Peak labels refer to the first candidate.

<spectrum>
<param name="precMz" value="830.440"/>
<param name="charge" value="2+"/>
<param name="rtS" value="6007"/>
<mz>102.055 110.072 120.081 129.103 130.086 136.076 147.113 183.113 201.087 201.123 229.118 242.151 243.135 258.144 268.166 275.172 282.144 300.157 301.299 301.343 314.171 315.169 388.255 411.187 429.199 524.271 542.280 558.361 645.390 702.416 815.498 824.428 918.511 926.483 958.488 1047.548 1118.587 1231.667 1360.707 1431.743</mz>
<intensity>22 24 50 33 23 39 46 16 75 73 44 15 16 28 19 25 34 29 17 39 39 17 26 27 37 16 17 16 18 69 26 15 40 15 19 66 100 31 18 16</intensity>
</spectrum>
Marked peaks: 147.113 (y1), 275.172 (y2), 388.255 (y3), 558.361 (y5), 645.390 (y6), 702.416 (y7), 815.498 (y8), 918.511 (y9), 1047.548 (y10), 524.271 (y10++), 1118.587 (y11), 1231.667 (y12), 1360.707 (y13), 1431.743 (y14), 229.118 (b2), 300.157 (b3), 429.199 (b4), 542.280 (b5), 129.103 (y1-H2O), 130.086 (y1-NH3), 258.144 (y2-NH3), 282.144 (b3-H2O), 411.187 (b4-H2O), 102.055 (a1), 201.123 (a2), 201.087 (internal-AE), 242.151 (internal-IQ), 243.135 (internal-EL), 314.171 (internal-AEL)
Best match: EVAELAECIGSGLIQK (90%)
Modified residues: none
Monoisotopic mass: 1658.8549 Da
Explained intensity: 79%
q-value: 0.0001
Measured neutral mass: 1658.865 Da
Residues whose order the peaks leave open: E1-V2, G12-L13

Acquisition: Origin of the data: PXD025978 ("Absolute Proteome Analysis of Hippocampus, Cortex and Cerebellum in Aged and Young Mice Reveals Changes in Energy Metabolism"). Source species: Mus musculus. Conditions of this sample: strain: C57BL/10J; extract: SDS lysate, MED FASP LysC and trypsin digest. Proteolysis: trypsin. Acquisition details: instrument Q Exactive HF, fragmentation HCD.